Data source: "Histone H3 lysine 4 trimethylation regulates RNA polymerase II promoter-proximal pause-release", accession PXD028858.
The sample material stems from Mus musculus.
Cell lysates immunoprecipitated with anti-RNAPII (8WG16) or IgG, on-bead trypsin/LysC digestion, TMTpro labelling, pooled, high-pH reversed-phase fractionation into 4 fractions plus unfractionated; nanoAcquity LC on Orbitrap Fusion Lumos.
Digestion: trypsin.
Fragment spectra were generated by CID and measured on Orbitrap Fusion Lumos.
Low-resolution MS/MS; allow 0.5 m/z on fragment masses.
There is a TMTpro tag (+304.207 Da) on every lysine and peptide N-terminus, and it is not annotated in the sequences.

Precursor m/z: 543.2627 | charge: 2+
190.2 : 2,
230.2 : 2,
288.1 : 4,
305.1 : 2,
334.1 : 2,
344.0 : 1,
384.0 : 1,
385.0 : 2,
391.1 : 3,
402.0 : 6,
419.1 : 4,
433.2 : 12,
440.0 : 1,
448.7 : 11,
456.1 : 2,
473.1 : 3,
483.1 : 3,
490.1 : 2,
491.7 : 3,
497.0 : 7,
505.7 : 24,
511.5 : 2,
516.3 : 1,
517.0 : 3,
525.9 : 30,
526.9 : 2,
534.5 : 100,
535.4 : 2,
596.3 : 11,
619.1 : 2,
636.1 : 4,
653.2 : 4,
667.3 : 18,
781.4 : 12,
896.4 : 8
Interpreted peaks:
y2	190.2
y3	305.1
y4	419.1
y6	653.2
b1	433.2
b2	596.3
b3	667.3
b4	781.4
b5	896.4
y3-NH3	288.1
y4-NH3	402.0
y5-NH3	473.1
y6-NH3	636.1
precursor-H2O++	534.5
ID: QYANDNG, almost certain, 99%
Calculated mass: 1084.5110 Da | Error: -0.1 ppm | Bonds covered: 5 of 6 | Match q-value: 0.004 | Species: Streptococcus sp. | Precursor neutral mass: 1084.511 Da | Order not shown by the fragments: N6-G7